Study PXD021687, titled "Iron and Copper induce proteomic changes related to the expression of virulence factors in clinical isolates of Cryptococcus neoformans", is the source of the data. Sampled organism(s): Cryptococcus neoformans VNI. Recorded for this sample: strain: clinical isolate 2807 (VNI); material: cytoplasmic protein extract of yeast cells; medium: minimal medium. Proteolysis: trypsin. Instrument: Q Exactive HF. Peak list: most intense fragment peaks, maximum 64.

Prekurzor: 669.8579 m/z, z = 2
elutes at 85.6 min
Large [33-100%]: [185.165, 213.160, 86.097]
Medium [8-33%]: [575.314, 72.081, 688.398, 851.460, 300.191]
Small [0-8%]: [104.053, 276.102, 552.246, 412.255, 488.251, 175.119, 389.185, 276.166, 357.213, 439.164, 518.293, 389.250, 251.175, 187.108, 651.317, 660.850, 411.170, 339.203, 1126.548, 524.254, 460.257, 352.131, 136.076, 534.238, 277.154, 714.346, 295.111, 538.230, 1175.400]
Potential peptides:
1. LVSGMYLGEITR: confident
Modified residues: none; Molecular formula: C59H99N15O18S; Precursor error: -0.1 ppm; Backbone bonds with an ion: 10 of 11; Organism: Cryptococcus neoformans; Order not shown by the fragments: L1-V2
Peak annotations:
  175.119 y1
  276.166 y2
  389.250 y3
  518.293 y4
  575.314 y5
  688.398 y6
  851.460 y7
  1126.548 y10
  213.160 b2
  300.191 b3
  357.213 b4
  488.251 b5
  651.317 b6
  339.203 b4-H2O
  185.165 a2
  460.257 a5
  660.850 precursor-H2O++
  187.108 internal-VS
  276.102 internal-SGM
  277.154 internal-YL
  295.111 internal-MY
  352.131 internal-GMY
  439.164 internal-SGMY
  72.081 imm V
  86.097 imm L/I
  104.053 imm M
  136.076 imm Y